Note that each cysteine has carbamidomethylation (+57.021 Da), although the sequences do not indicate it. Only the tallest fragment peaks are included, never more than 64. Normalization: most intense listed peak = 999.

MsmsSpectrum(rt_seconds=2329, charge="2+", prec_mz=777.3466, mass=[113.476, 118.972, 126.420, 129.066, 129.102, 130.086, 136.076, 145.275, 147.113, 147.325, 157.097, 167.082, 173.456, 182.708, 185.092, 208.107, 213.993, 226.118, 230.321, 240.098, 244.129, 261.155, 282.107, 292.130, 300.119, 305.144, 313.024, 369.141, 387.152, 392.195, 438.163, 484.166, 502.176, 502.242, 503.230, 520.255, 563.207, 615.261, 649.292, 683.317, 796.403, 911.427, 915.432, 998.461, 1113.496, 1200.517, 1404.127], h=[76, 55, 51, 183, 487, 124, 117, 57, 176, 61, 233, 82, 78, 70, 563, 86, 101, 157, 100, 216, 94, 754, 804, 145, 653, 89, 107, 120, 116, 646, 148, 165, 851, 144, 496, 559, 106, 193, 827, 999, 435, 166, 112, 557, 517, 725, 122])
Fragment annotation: 147.113 y1; 261.155 y2; 392.195 y3; 520.255 y4; 683.317 y5; 796.403 y6; 911.427 y7; 998.461 y8; 1113.496 y9; 1200.517 y10; 649.292 y11^2+; 129.102 y1-H2O; 130.086 y1-NH3; 244.129 y2-NH3; 502.242 y4-H2O; 503.230 y4-NH3; 240.098 b2-NH3; 157.097 int PS-CO; 167.082 int PS-H2O; 185.092 int PS; 226.118 int QP; 282.107 int PSD-H2O; 292.130 int YQ; 300.119 int PSD; 387.152 int PSDS; 502.176 int PSDSD; 615.261 int PSDSDL; 136.076 immonium Y
Best match: QQPSDSDLYQMNK (prob. 99%)
Modifications: none; Elemental formula: C64H100N18O25S; Monoisotopic mass: 1552.6828 Da; Precursor error: -2.7 ppm; Matched intensity: 86%; Bond coverage: 11 of 12; Protein match: Splicing regulator RBM11 (RBM11, P57052); Protein positions: 234-246; Taxon: Homo sapiens; Order taken from the database: none

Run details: This sample is of Homo sapiens origin. How were the ions fragmented? By HCD.